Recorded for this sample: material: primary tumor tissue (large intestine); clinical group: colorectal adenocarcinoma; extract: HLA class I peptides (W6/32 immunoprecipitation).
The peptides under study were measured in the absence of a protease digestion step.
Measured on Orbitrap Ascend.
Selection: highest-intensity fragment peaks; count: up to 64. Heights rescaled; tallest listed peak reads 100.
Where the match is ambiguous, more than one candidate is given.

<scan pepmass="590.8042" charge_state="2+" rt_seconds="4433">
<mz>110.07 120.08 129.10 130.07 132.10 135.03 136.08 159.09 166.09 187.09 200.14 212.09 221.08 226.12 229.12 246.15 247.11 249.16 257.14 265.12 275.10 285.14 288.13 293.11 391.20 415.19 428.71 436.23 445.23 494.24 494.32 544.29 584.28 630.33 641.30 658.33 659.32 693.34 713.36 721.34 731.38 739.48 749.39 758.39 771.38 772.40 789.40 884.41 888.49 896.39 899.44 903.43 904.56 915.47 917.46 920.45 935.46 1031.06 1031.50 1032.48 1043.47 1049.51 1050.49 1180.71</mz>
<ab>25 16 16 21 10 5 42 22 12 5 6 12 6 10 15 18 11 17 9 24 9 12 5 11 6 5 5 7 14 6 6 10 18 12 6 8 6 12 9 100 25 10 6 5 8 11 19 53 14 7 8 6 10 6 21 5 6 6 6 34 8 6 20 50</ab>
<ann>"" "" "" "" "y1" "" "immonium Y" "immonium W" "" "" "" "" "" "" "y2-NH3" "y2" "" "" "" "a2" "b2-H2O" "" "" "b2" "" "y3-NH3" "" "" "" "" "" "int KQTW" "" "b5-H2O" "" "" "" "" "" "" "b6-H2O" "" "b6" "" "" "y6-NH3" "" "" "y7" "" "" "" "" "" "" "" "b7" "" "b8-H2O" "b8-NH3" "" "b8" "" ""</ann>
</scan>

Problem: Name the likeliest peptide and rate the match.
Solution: EYVKQTWNL, 0.99
Further peaks fit a co-eluting peptide: HFVAEHYMF, charge 2, m/z 590.77; its peaks: y1 166.09, b2 285.14, b5 584.28, b6 721.34, b7 884.41, y7 896.39, y8 1043.47